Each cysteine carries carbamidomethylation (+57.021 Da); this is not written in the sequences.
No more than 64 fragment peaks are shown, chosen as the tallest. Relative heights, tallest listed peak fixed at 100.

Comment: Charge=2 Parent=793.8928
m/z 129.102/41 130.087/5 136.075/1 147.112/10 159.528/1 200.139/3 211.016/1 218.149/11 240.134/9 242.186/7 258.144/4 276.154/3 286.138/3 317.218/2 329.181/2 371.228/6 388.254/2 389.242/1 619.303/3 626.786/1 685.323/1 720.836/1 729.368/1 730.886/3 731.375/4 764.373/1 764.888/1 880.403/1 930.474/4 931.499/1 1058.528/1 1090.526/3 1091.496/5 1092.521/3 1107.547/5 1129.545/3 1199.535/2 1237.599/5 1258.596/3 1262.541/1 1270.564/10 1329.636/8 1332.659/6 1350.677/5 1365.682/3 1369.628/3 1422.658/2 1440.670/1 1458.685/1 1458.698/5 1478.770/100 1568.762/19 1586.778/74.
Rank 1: unidentified
Neutral mass: 1585.771 Da

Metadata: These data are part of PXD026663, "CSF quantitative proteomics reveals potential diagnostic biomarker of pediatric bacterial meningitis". The sample under study is from Homo sapiens. Label-free proteomics of cerebrospinal fluid from children with bacterial meningitis, viral meningitis and non-infected hospital controls. The aim is to find proteins that distinguish bacterial meningitis from the other groups as diagnostic biomarkers. The sample: material: cerebrospinal fluid. Digestion protease: trypsin. Instrument for these spectra: Q Exactive. The software merged each recognised isotope cluster into one peak at charge 1.